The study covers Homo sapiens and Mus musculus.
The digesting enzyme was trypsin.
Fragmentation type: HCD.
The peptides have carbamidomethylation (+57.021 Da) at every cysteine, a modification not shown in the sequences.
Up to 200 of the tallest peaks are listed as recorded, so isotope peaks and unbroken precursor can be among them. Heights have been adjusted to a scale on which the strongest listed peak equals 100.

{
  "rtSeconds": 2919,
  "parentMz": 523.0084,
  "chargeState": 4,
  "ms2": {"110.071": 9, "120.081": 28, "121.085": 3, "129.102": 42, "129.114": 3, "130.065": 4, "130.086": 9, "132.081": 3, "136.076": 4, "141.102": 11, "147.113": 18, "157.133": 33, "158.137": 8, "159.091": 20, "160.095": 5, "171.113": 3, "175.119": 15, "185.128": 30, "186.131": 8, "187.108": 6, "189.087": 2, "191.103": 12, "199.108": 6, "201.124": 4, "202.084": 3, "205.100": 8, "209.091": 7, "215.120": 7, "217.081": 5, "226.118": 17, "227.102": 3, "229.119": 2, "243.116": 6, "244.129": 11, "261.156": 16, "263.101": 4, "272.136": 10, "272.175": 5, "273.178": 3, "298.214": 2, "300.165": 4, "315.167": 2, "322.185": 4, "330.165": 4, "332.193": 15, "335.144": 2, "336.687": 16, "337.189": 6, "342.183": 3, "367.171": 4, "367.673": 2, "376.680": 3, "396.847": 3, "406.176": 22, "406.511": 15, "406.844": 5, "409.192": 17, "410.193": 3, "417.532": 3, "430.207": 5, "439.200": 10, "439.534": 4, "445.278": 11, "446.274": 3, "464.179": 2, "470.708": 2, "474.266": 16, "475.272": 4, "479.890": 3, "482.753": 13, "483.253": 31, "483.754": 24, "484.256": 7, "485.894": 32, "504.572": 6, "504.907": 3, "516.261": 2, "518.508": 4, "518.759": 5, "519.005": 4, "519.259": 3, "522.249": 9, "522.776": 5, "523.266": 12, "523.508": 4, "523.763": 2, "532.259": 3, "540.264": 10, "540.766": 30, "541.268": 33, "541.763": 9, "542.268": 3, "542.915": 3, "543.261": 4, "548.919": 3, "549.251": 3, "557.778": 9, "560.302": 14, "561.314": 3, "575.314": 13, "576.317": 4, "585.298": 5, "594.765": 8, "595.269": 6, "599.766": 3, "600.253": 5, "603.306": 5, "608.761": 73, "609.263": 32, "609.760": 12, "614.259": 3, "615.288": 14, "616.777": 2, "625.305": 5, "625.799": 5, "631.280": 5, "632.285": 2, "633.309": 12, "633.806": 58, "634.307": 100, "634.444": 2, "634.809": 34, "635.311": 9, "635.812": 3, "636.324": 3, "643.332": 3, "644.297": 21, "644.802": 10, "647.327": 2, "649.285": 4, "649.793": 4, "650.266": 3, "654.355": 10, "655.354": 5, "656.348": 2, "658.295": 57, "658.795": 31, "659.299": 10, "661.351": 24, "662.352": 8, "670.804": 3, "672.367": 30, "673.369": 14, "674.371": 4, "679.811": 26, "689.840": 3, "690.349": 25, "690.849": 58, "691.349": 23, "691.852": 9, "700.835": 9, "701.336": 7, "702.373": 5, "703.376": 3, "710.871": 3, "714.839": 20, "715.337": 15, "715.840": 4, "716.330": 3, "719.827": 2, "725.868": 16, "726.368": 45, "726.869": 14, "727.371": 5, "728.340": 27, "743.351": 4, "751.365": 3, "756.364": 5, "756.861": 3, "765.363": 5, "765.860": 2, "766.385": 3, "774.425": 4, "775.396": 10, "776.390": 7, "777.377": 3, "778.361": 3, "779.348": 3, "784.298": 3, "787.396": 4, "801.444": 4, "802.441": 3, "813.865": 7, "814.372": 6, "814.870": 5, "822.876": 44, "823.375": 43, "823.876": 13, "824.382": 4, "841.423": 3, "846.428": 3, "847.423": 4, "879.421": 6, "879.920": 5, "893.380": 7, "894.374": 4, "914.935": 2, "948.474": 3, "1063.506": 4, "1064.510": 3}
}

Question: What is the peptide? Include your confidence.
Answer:
* RDHMEDRFEVLTDLANK (firm)

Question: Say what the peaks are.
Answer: y(1) 147.113 | y(2) 261.156 | y(3) 332.193 | y(4) 445.278 | y(5) 560.302 | y(6) 661.351 | y(10)²⁺ 575.314 | y(12)²⁺ 710.871 | y(13)²⁺ 775.396 | b(2) 272.136 | b(3) 409.192 | b(3)²⁺ 205.100 | b(5)²⁺ 335.144 | b(6) 784.298 | b(7)²⁺ 470.708 | b(9)²⁺ 608.761 | b(9)³⁺ 406.176 | b(10)²⁺ 658.295 | b(10)³⁺ 439.200 | b(11)²⁺ 714.839 | b(12)²⁺ 765.363 | b(13)²⁺ 822.876 | b(13)³⁺ 548.919 | b(14)²⁺ 879.421 | b(15)²⁺ 914.935 | y(1)-H2O 129.102 | y(1)-NH3 130.086 | y(2)-NH3 244.129 | y(3)-NH3 315.167 | y(13)-H2O²⁺ 766.385 | b(9)-NH3²⁺ 600.253 | b(10)-H2O²⁺ 649.285 | b(12)-H2O²⁺ 756.364 | b(13)-H2O²⁺ 813.865 | a(1) 129.114 | precursor-H2O⁴⁺ 518.508 | int(LTD) 330.165 | immonium H 110.071 | immonium F 120.081 | immonium F 13C 121.085 | b(9)³⁺ 13C 406.511 | b(9)³⁺ 13C2 406.844 | b(3) 13C 410.193 | b(10)³⁺ 13C 439.534 | precursor-H2O⁴⁺ 13C 518.759 | precursor-H2O⁴⁺ 13C2 519.005 | precursor-H2O⁴⁺ 13C3 519.259 | b(13)³⁺ 13C 549.251 | b(9)²⁺ 13C 609.263 | b(9)²⁺ 13C2 609.760 | b(10)²⁺ 13C 658.795 | b(10)²⁺ 13C2 659.299 | y(6) 13C 662.352 | b(11)²⁺ 13C 715.337 | b(11)²⁺ 13C2 715.840 | b(12)-H2O²⁺ 13C 756.861 | b(12)²⁺ 13C 765.860 | b(13)-H2O²⁺ 13C 814.372 | b(13)-H2O²⁺ 13C2 814.870 | b(13)²⁺ 13C 823.375 | b(13)²⁺ 13C2 823.876 | b(13)²⁺ 13C3 824.382 | b(14)²⁺ 13C 879.920
Another precursor seems to contribute: DKWSNFDPTGLER, charge 3, m/z 522.25; its peaks: y(1) 175.119 | b(3) 430.207 | y(4) 474.266 | b(5) 631.280 | y(6) 672.367 | y(7) 787.396 | b(7) 893.380